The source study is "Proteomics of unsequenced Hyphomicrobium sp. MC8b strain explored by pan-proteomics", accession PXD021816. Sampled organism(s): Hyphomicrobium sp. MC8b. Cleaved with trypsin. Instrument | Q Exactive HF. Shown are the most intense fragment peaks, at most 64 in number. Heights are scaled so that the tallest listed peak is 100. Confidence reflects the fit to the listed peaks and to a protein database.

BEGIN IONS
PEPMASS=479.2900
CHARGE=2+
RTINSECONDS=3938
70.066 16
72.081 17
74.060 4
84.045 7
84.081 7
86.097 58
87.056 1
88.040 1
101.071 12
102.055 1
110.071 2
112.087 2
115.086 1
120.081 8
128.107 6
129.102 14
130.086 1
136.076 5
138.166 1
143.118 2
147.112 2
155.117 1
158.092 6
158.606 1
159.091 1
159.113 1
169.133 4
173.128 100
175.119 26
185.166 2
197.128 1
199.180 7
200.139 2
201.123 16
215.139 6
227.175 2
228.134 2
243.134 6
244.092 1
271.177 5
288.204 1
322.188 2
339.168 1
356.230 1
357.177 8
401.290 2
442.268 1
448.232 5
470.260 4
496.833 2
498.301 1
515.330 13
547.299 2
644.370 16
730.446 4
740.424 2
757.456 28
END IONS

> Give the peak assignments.
175.12 → y1 +R
288.20 → y2 +L
401.29 → y3 +L
515.33 → y4 +N
644.37 → y5 +E
757.46 → y6 +L
201.12 → b2 +TV
158.09 → y1-NH3
271.18 → y2-NH3
498.30 → y4-NH3
740.42 → y6-NH3
74.06 → a1
173.13 → a2
199.18 → internal LL-CO
200.14 → internal NL-CO
215.14 → internal LE-CO
227.18 → internal LL
228.13 → internal NL
243.13 → internal LE
244.09 → internal EN
339.17 → internal LEN-H2O
357.18 → internal LEN
470.26 → internal LENL
72.08 → imm. V
84.05 → imm. E-H2O
86.10 → imm. L/I
87.06 → imm. N
102.06 → imm. E
112.09 → imm. R-NH3

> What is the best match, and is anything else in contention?
TVLENLLR
Reliability: near certain